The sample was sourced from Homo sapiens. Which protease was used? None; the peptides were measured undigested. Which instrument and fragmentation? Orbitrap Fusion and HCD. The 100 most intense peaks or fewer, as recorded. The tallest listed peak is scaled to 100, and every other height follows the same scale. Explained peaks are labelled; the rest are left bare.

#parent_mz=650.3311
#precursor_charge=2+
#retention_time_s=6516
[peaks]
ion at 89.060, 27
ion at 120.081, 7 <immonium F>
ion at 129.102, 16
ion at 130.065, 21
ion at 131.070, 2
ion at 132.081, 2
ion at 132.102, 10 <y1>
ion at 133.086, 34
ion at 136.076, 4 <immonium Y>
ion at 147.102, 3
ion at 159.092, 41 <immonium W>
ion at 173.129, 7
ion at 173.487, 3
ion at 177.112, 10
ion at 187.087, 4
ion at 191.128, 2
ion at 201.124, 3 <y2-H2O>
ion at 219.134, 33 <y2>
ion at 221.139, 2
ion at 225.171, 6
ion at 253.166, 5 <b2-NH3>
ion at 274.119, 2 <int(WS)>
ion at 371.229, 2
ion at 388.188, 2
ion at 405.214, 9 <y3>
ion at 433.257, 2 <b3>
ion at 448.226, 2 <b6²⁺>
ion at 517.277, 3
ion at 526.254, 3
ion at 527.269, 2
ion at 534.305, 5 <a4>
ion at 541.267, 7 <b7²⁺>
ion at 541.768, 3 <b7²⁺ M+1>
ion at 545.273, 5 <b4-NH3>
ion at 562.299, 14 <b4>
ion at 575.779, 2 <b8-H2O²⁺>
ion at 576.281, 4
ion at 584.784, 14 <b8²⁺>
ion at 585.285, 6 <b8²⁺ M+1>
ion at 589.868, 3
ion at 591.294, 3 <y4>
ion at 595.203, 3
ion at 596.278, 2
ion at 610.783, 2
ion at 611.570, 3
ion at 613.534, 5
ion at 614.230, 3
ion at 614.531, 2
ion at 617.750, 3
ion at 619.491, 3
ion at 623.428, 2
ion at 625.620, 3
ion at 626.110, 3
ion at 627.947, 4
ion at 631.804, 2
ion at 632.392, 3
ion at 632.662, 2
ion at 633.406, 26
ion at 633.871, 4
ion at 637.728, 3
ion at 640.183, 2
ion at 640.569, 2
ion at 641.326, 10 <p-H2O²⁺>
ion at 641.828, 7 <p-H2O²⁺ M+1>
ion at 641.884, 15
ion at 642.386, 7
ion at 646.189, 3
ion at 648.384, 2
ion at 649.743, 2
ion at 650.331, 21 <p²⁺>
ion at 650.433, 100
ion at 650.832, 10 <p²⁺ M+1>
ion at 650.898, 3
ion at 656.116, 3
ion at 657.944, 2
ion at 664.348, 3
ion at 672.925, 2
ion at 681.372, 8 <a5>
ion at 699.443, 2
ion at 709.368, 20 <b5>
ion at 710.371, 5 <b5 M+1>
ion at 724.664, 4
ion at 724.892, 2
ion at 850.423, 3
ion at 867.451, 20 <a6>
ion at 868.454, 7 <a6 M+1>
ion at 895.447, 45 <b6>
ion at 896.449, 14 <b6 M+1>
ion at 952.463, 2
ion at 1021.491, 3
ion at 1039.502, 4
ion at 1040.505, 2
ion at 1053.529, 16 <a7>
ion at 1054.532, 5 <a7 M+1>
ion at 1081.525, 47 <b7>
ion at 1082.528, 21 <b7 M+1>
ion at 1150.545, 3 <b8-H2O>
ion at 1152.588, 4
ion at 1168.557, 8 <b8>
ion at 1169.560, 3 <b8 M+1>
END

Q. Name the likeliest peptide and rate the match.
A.
- RLYEFWWSL, almost certain, 99%

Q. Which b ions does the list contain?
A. b3, b4, b5, b6, b7 and b8.

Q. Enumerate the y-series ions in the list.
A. y1, y2, y3 and y4.